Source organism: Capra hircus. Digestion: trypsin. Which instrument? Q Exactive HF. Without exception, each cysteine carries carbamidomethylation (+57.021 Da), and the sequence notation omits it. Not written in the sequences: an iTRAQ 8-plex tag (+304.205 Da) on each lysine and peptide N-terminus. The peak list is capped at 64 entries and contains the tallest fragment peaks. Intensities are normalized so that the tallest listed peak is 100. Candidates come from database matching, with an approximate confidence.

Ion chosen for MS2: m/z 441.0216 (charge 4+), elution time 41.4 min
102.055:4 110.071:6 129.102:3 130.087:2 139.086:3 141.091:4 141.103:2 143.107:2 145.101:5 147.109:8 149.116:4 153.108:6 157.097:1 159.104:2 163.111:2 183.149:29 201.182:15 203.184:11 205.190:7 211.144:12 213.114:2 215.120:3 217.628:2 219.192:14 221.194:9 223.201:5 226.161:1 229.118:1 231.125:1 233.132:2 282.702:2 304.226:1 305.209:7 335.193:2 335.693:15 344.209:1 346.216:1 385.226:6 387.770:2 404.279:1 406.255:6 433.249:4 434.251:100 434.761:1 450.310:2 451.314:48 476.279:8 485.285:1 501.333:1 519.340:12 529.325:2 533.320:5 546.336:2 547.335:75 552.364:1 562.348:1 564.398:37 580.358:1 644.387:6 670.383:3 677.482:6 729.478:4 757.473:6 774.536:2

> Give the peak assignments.
y1 451.314; b3²⁺ 335.693; b6-H2O²⁺ 476.279; tag ion 305.209; H immonium 110.071; b4²⁺ 385.226; b2 533.320; E immonium 102.055; b3 670.383; b5²⁺ 434.761; b1 404.279; y1²⁺ 226.161; y2 580.358; b6²⁺ 485.285; y2-H2O 562.348

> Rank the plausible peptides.
* VEHVVTVLEK | 0.99

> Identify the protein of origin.
UDP-glucose ceramide glucosyltransferase-like 1 (UGGT1, A0A452F050), residues 586 to 595; the same sequence is also encoded elsewhere (other genes: 1).

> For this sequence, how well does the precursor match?
Theoretical m/z 441.0237; mass error -4.8 ppm.

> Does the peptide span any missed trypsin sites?
No, none.

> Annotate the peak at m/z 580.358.
The signal at m/z 580.358 is annotated y2: the last 2 residues (EK), charge 1+.